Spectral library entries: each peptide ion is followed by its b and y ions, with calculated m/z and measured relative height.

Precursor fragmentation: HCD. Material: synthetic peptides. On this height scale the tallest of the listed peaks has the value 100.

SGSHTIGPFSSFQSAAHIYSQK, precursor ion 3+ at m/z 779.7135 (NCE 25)
[
147.113   52 <y(1)+>
362.203   22 <y(3)+>
470.199   27 <b(5)+>
525.267   21 <y(4)+>
583.283   46 <b(6)+>
603.283   27 <b(12)++>
640.305   29 <b(7)+>
667.312   17 <b(13)++>
683.841   12 <y(12)++>
727.357   12 <y(13)++>
746.347   18 <b(15)++>
775.410   18 <y(6)+>
846.447   31 <y(7)+>
849.418   41 <y(15)++>
850.395   25 <b(17)++>
877.928   100 <y(16)++>
906.937   16 <b(18)++>
934.471   56 <y(17)++>
971.458   14 <b(10)+>
984.994   19 <y(18)++>
988.469   25 <b(19)++>
1004.516   32 <y(9)+>
1058.490   12 <b(11)+>
1132.575   15 <y(10)+>
1205.559   12 <b(12)+>
]

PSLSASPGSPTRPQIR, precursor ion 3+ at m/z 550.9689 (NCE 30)
[
175.119   8 <y(1)+>
185.092   32 <b(2)+>
298.176   7 <b(3)+>
385.208   6 <b(4)+>
513.314   2 <y(4)+>
554.815   29 <y(10)++>
598.331   36 <y(11)++>
633.849   34 <y(12)++>
677.365   100 <y(13)++>
733.907   72 <y(14)++>
777.423   93 <y(15)++>
]

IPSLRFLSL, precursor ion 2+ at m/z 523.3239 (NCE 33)
[
132.102   11 <y(1)+>
211.144   6 <b(2)+>
219.134   20 <y(2)+>
298.176   1 <b(3)+>
332.218   1 <y(3)+>
357.719   10 <b(6)++>
414.261   1 <b(7)++>
418.255   1 <y(7)++>
457.777   7 <b(8)++>
466.782   100 <y(8)++>
479.286   1 <y(4)+>
567.361   1 <b(5)+>
635.388   6 <y(5)+>
714.430   20 <b(6)+>
748.472   15 <y(6)+>
827.514   4 <b(7)+>
835.504   73 <y(7)+>
914.546   5 <b(8)+>
932.556   68 <y(8)+>
]

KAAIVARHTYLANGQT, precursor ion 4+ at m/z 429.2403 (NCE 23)
[
120.066   68 <y(1)+>
316.863   5 <b(9)+++>
371.217   16 <b(10)+++>
408.912   18 <b(11)+++>
424.267   11 <b(8)++>
432.591   24 <b(12)+++>
470.605   38 <b(13)+++>
474.791   19 <b(9)++>
489.612   100 <b(14)+++>
532.299   8 <b(15)+++>
556.322   45 <b(10)++>
612.864   36 <b(11)++>
648.383   49 <b(12)++>
705.404   15 <b(13)++>
733.915   26 <b(14)++>
]

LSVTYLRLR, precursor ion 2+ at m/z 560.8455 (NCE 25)
[
175.119   100 <y(1)+>
201.123   42 <b(2)+>
288.203   21 <y(2)+>
300.192   6 <b(3)+>
360.729   9 <y(5)++>
401.239   12 <b(4)+>
411.253   16 <y(6)++>
444.304   9 <y(3)+>
460.787   37 <y(7)++>
504.303   41 <y(8)++>
557.388   15 <y(4)+>
564.303   4 <b(5)+>
677.387   4 <b(6)+>
720.452   12 <y(5)+>
821.499   25 <y(6)+>
833.488   16 <b(7)+>
920.568   7 <y(7)+>
946.572   51 <b(8)+>
1007.600   5 <y(8)+>
]

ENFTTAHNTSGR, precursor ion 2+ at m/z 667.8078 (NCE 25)
[
175.119   3 <y(1)+>
232.140   6 <y(2)+>
244.093   41 <b(2)+>
319.172   12 <y(3)+>
336.165   3 <y(6)++>
371.683   2 <y(7)++>
391.161   28 <b(3)+>
420.220   19 <y(4)+>
422.207   11 <y(8)++>
472.731   33 <y(9)++>
492.209   12 <b(4)+>
534.263   50 <y(5)+>
546.265   81 <y(10)++>
593.257   2 <b(5)+>
603.286   42 <y(11)++>
664.294   10 <b(6)+>
671.322   100 <y(6)+>
742.359   63 <y(7)+>
801.353   18 <b(7)+>
843.407   80 <y(8)+>
915.396   10 <b(8)+>
944.454   71 <y(9)+>
1016.443   7 <b(9)+>
1091.523   26 <y(10)+>
]

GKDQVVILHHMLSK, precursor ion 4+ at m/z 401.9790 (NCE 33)
[
147.113   54 <y(1)+>
186.124   29 <b(2)+>
234.145   65 <y(2)+>
301.151   17 <b(3)+>
308.168   13 <y(5)++>
347.229   21 <y(3)+>
376.697   100 <y(6)++>
429.209   40 <b(4)+>
433.239   46 <y(7)++>
478.269   26 <y(4)+>
489.781   37 <y(8)++>
528.278   54 <b(5)+>
539.315   9 <y(9)++>
564.320   3 <b(10)++>
615.328   69 <y(5)+>
627.346   4 <b(6)+>
752.387   47 <y(6)+>
865.471   26 <y(7)+>
]

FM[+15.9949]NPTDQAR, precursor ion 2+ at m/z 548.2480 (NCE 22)
[
175.119   4 <y(1)+>
246.156   4 <y(2)+>
295.111   67 <b(2)+>
344.175   1 <y(6)++>
374.215   9 <y(3)+>
401.196   8 <y(7)++>
409.154   35 <b(3)+>
474.714   17 <y(8)++>
489.242   4 <y(4)+>
590.289   4 <y(5)+>
607.254   1 <b(5)+>
687.342   68 <y(6)+>
722.281   5 <b(6)+>
801.385   100 <y(7)+>
850.340   1 <b(7)+>
921.377   2 <b(8)+>
948.420   2 <y(8)+>
]